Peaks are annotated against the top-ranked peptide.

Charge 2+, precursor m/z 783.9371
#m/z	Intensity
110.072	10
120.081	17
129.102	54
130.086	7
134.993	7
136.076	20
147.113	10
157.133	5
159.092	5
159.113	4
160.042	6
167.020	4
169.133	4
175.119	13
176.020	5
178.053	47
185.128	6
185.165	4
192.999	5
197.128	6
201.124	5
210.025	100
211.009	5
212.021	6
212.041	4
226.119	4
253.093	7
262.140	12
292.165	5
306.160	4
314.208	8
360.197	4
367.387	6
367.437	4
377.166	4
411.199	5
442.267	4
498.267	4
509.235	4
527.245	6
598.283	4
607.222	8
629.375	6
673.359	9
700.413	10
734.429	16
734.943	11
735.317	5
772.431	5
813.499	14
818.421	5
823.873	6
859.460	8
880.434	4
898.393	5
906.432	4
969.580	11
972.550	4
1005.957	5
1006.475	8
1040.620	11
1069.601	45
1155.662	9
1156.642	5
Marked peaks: 175.119 y1 | 629.375 y6 | 700.413 y7 | 813.499 y8 | 969.580 y10 | 1040.620 y11 | 1155.662 y12 | 527.245 b5 | 598.283 b6 | 498.267 b11(2+) | 509.235 b5-18
Interpretation: Q[Ammonia-loss]ATKDAGVIAGLNVAR
Probability correct: 40%
Other possibilities: other 60%

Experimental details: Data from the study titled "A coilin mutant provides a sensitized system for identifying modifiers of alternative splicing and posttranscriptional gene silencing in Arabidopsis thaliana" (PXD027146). The specimen is from Arabidopsis thaliana. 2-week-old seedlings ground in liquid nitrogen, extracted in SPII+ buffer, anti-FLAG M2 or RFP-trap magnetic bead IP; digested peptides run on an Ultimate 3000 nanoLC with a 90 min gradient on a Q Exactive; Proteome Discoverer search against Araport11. Recorded for this sample: strain: Col-0; material: seedlings; time: 2 weeks old. Proteolysis: trypsin. Spectra were acquired by HCD fragmentation; the instrument was Q Exactive.